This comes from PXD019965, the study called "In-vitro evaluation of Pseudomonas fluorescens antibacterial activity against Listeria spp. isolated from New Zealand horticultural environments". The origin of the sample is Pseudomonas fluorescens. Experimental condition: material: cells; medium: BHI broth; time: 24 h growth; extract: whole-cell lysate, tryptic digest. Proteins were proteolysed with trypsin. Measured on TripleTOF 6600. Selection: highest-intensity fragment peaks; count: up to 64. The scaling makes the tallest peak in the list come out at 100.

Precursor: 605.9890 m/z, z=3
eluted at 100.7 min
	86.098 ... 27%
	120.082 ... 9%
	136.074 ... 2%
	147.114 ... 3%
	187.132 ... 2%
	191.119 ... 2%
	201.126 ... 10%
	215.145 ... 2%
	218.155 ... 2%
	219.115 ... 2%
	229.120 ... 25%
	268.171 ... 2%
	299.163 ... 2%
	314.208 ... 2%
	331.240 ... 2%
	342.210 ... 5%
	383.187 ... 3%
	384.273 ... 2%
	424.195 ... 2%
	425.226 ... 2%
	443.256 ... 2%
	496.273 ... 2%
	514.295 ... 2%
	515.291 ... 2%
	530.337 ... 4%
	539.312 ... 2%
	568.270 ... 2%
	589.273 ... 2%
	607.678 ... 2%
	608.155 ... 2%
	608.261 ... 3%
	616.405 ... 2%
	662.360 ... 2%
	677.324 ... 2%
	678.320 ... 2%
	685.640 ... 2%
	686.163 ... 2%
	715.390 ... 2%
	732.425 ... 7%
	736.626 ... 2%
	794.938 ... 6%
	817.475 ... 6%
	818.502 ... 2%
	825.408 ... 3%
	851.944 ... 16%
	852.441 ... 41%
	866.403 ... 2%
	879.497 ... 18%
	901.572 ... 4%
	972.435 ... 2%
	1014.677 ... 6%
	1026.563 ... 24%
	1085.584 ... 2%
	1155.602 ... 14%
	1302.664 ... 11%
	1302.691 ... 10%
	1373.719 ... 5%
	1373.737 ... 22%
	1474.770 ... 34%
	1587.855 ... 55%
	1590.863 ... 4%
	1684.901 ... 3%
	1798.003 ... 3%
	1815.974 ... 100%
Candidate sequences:
* LDLTAFEFFSDKALAK 99%
Mods: none
Elemental formula: C86H130N18O25
Backbone bonds with an ion: 12 of 15
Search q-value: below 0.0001
Precursor neutral mass: 1814.945 Da
Assignments:
1815.974  p
1587.855  y(14)
1474.770  y(13)
86.098  L/I immonium
229.120  b(2)
1026.563  y(9)
879.497  y(8)
851.944  y(15)++
1155.602  y(10)
1302.664  y(11)
201.126  a(2)
120.082  F immonium
732.425  y(7)
1373.719  y(12)
342.210  b(3)
147.114  y(1)
1684.901  y(15)-H2O
191.119  internal AF-CO
218.155  y(2)
496.273  b(5)-H2O
514.295  b(5)
443.256  b(4)
715.390  y(7)-NH3
314.208  a(3)
331.240  y(3)
219.115  internal AF